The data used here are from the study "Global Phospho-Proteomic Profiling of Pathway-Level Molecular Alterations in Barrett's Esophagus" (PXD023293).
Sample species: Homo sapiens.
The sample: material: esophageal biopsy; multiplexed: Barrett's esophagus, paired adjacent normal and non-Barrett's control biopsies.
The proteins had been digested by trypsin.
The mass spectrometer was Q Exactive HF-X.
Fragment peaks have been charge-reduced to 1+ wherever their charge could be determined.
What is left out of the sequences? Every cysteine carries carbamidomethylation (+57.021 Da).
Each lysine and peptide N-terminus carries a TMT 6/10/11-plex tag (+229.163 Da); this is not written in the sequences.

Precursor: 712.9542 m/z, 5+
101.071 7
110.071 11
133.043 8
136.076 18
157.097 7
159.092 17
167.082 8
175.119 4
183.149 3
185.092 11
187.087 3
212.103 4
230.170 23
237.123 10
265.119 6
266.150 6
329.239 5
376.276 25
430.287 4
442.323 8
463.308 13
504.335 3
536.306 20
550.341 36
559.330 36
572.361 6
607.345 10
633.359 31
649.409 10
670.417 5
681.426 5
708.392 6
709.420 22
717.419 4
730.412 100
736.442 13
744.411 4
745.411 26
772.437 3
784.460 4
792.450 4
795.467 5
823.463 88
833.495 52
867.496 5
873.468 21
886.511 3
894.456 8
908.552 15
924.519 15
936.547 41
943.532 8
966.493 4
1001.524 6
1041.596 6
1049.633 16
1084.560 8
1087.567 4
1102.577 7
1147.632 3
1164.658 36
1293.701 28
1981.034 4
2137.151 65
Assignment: VTEWQQTYTYDSGIHSGANTCVPSVSSK
Confidence: very likely
Molecular formula: C149[13C]8H240N38[15N]2O52S; Monoisotopic mass: 3559.7295 Da; Precursor mass error: +1.4 ppm; Bond coverage: 13 of 27; Source protein: Junction plakoglobin (JUP, P14923); Protein positions: 13-40; Precursor neutral mass: 3559.735 Da; Order not fixed by the main ion series: Y8-V22
Assigned peaks:
101.071 7 imm(Q)
110.071 11 imm(H)
133.043 8 imm(C(cam))
136.076 18 imm(Y)
157.097 7 ?
159.092 17 imm(W)
167.082 8 ?
175.119 4 ?
183.149 3 ?
185.092 11 ?
187.087 3 ?
212.103 4 ?
230.170 23 intact tag
237.123 10 ?
265.119 6 ?
266.150 6 ?
329.239 5 b1
376.276 25 y1
430.287 4 b2
442.323 8 ?
463.308 13 y2
504.335 3 ?
536.306 20 ?
550.341 36 y3
559.330 36 b3
572.361 6 ?
607.345 10 ?
633.359 31 ?
649.409 10 y4
670.417 5 ?
681.426 5 ?
708.392 6 ?
709.420 22 ?
717.419 4 a4
730.412 100 ?
736.442 13 y5
744.411 4 ?
745.411 26 b4
772.437 3 ?
784.460 4 ?
792.450 4 ?
795.467 5 ?
823.463 88 ?
833.495 52 y6
867.496 5 ?
873.468 21 b5
886.511 3 ?
894.456 8 ?
908.552 15 ?
924.519 15 ?
936.547 41 ?
943.532 8 ?
966.493 4 ?
1001.524 6 b6
1041.596 6 ?
1049.633 16 ?
1084.560 8 b7-H2O
1087.567 4 ?
1102.577 7 b7
1147.632 3 ?
1164.658 36 ?
1293.701 28 ?
1981.034 4 ?
2137.151 65 ?